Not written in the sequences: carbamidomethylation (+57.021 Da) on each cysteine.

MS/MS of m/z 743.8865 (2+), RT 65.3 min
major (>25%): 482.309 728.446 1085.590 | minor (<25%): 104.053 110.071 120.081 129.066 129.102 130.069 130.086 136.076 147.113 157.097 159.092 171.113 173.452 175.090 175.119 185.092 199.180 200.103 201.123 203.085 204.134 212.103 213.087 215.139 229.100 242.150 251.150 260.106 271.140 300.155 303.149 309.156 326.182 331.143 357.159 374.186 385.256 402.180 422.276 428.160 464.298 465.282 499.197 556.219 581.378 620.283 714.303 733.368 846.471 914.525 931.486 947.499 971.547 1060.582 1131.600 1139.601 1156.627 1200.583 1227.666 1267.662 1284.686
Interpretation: MAGAANGWFVPPIR
Match probability: 0.99
PTMs: none; Elemental formula: C69H103N19O16S; Calculated mass: 1485.7551 Da; Cleavages seen: 11 of 13; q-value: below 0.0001; From protein: Aldo-keto reductase (SMUL_0176, A0AA86AL09); Protein's organism: Sulfurospirillum multivorans
Explained peaks:
mz,ion
104.053,immonium M
120.081,immonium F
129.066,AG internal
159.092,immonium W
175.090,a2
175.119,y1
200.103,AGA internal
203.085,b2
260.106,b3
271.140,AGAA internal
303.149,a4
331.143,b4
374.186,a5
385.256,y3
402.180,b5
464.298,y4-18
465.282,y4-17
482.309,y4
499.197,b6-17
556.219,b7-17
581.378,y5
728.446,y6
914.525,y7
971.547,y8
1085.590,y9
1139.601,y10-17
1156.627,y10
1227.666,y11
1267.662,y12-17
1284.686,y12
Likely also present: GELQITILAENMR (2+, m/z 744.40): b3 300.155, y5 620.283, y6 733.368, y8 947.499, y9 1060.582

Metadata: Organisms in this study: Sulfurospirillum multivorans and Sulfurospirillum cavolei NBRC 109482. The sample: material: cells; extract: crude extract, short SDS gel cleanup. Protease used: trypsin. MS/MS on Orbitrap Fusion, fragmentation by HCD.